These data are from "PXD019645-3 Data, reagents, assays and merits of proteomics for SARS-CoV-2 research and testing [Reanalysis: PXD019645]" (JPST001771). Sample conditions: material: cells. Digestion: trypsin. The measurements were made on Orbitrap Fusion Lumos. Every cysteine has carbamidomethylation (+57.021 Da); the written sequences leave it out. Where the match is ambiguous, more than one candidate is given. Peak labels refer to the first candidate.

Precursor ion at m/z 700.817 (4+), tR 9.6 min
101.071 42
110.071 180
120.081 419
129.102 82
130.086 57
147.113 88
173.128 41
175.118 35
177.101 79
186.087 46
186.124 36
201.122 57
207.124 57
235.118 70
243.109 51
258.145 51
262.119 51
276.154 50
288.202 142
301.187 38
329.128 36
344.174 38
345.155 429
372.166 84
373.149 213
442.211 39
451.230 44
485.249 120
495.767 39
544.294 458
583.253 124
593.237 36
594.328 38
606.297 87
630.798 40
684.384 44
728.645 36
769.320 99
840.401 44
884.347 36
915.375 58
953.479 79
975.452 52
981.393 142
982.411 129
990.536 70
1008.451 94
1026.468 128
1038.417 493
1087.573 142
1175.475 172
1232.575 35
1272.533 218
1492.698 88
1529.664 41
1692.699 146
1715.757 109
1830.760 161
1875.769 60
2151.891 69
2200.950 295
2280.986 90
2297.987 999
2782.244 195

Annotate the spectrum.
147.113 -> y1 | 276.154 -> y2 | 583.253 -> y4 | 769.320 -> y6 | 884.347 -> y7 | 981.393 -> y8 | 1038.417 -> y9 | 1175.475 -> y10 | 1272.533 -> y11 | 1692.699 -> y15 | 915.375 -> y16++ | 2200.950 -> y21 | 2297.987 -> y22 | 186.087 -> b2 | 243.109 -> b3 | 129.102 -> y1-H2O | 130.086 -> y1-NH3 | 258.145 -> y2-H2O | 2280.986 -> y22-NH3 | 372.166 -> b4-H2O | 373.149 -> b4-NH3 | 485.249 -> b5-H2O | 840.401 -> b10-H2O | 953.479 -> b11-H2O | 101.071 -> a1 | 173.128 -> int SL-CO | 201.122 -> int SL | 207.124 -> int PH-CO | 235.118 -> int PH | 262.119 -> int GGF | 110.071 -> imm. H | 120.081 -> imm. F

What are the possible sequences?
1) QGGFLPGGGSLHSTMTPHGPDADCFEK (confidence 99%)

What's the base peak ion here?
It is y22 at m/z 2297.987: the last 22 residues (PGGGSLHSTMTPHGPDADCFEK), charge 1+.

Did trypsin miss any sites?
None.

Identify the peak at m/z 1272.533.
mz=1272.533; ion=y11; description=the last 11 residues (PHGPDADCFEK), charge 1+